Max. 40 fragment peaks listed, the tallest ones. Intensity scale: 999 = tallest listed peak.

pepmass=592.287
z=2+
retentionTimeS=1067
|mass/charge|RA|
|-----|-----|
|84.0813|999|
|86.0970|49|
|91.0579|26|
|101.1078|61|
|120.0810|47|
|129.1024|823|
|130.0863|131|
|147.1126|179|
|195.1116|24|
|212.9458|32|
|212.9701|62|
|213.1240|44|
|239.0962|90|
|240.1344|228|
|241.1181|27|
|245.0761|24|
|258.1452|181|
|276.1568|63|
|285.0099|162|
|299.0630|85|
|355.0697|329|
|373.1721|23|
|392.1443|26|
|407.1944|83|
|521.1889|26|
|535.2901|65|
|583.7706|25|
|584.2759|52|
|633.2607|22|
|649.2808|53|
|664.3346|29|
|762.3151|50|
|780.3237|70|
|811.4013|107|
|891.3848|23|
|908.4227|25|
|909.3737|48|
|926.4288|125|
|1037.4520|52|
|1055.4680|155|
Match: KEDFEKMEK
Probability correct: 99%
Runners-up: none found
Formula: C51H82N12O18S | Theoretical neutral mass: 1182.5591 Da | Cleavages seen: 8 of 8
Marked peaks: 147.1126 y1 | 276.1568 y2 | 407.1944 y3 | 535.2901 y4 | 664.3346 y5 | 811.4013 y6 | 926.4288 y7 | 1055.4680 y8 | 258.1452 b2 | 373.1721 b3 | 649.2808 b5 | 908.4227 b7 | 1037.4520 b8 | 129.1024 y1-H2O | 130.0863 y1-NH3 | 240.1344 b2-H2O | 241.1181 b2-NH3 | 891.3848 b7-NH3 | 101.1078 a1 | 583.7706 precursor-NH3++ | 392.1443 int. EDF | 521.1889 int. EDFE | 84.0813 immonium K-NH3 | 120.0810 immonium F

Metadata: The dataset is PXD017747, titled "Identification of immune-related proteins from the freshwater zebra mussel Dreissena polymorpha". The sample was prepared from Dreissena polymorpha. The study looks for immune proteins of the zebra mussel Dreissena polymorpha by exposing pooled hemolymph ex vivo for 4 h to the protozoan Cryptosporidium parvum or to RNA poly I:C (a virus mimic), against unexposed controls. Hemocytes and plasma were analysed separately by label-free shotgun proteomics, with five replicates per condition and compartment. The sample was digested using trypsin. MS instrument: Q Exactive HF.